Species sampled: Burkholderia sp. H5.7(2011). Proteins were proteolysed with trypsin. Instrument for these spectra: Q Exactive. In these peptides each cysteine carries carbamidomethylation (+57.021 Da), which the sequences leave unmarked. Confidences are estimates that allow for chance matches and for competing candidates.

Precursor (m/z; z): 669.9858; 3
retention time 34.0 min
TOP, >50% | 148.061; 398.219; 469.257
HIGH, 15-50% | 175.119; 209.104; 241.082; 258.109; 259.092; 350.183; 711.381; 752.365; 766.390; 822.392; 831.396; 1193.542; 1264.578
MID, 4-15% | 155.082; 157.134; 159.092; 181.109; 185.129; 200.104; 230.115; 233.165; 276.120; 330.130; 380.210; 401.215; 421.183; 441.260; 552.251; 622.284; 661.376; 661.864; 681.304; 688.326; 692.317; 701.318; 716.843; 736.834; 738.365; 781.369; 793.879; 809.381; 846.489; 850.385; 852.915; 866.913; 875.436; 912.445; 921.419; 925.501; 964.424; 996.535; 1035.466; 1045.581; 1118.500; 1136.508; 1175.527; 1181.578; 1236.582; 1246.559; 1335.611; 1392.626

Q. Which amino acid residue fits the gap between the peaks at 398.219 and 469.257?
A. The residue matching the gap of 71.038 is alanine (A), residue mass 71.037.

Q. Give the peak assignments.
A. y1 = 148.061, immonium W = 159.092, int(HA-CO) = 181.109, int(AQ) = 200.104, int(HA) = 209.104, int(SAA) = 230.115, a2 = 233.165, y2-H2O = 258.109, y2-NH3 = 259.092, y2 = 276.120, y3-NH3 = 330.130, b3-H2O = 380.210, b3 = 398.219, a4 = 441.260, b4 = 469.257, b13 2+ = 688.326, b14 2+ = 716.843, b15 2+ = 752.365, b7 = 766.390, b16-H2O 2+ = 793.879, b17-H2O 2+ = 822.392, b17 2+ = 831.396, b18 2+ = 866.913, b11 = 1181.578

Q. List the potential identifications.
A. FLHAPAEWSAAHGGATGAQE
Match confidence: very strong, 99%